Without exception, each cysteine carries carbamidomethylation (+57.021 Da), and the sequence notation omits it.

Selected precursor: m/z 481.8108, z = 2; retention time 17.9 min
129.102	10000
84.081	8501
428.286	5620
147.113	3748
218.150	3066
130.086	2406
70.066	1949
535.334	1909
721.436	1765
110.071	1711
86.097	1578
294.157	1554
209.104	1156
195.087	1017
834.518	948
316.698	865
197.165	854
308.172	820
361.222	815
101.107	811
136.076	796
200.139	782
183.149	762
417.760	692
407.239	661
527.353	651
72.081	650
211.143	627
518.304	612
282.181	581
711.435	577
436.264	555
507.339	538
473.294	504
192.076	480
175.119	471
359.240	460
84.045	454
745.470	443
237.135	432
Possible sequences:
1) KLGHVPIAK: 99%
PTMs: none; Chemical formula: C45H79N13O10; Calculated monoisotopic mass: 961.6073 Da; Precursor error: -0.2 ppm; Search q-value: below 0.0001; Source protein: phosphoenolpyruvate carboxykinase (GTP) (DPMN_174514, A0A9D4E6I1); Residues: 27-35; Precursor neutral mass: 961.607 Da; Order not shown by the fragments: G3-H4
Peak labels: 70.066 = P immonium, 72.081 = V immonium, 84.081 = K-NH3 immonium, 86.097 = L/I immonium, 101.107 = a1, 110.071 = H immonium, 129.102 = y1-H2O, 130.086 = y1-NH3, 147.113 = y1, 183.149 = internal PI-CO, 195.087 = internal GH, 200.139 = y2-H2O, 211.143 = internal PI, 218.150 = y2, 237.135 = internal HV, 282.181 = b3-NH3, 294.157 = internal GHV, 308.172 = internal LGH, 316.698 = b6++, 361.222 = y7++, 407.239 = internal LGHV, 417.760 = y8++, 428.286 = y4, 436.264 = b4, 473.294 = prec-NH3++, 507.339 = a5, 518.304 = b5-NH3, 527.353 = y5, 535.334 = b5, 721.436 = y7, 745.470 = b7, 834.518 = y8

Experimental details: Biological source: Dreissena polymorpha. Proteolytic enzyme: trypsin. Mass spectrometer: Q Exactive.